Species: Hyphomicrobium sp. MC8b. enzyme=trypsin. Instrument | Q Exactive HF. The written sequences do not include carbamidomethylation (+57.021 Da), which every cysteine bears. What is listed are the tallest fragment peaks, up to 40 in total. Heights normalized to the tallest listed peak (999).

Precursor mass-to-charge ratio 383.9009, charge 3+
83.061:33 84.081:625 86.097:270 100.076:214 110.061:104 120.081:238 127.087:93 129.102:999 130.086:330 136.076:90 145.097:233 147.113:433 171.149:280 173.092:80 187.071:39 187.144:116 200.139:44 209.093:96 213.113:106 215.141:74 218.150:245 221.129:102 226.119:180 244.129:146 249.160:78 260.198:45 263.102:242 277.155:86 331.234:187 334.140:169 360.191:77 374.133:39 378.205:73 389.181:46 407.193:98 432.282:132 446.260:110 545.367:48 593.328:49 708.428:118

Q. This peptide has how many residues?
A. Peptide length = 10 residues.

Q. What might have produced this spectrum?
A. VVDKYITLAK (0.99)

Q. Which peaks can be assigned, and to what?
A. 84.081 is immonium K-NH3 | 86.097 is immonium L/I | 129.102 is y1-H2O | 130.086 is y1-NH3 | 136.076 is immonium Y | 147.113 is y1 | 171.149 is a2 | 200.139 is y2-H2O | 218.150 is y2 | 331.234 is y3 | 360.191 is internal YIT-H2O | 378.205 is internal YIT | 407.193 is internal DKY | 432.282 is y4 | 545.367 is y5 | 708.428 is y6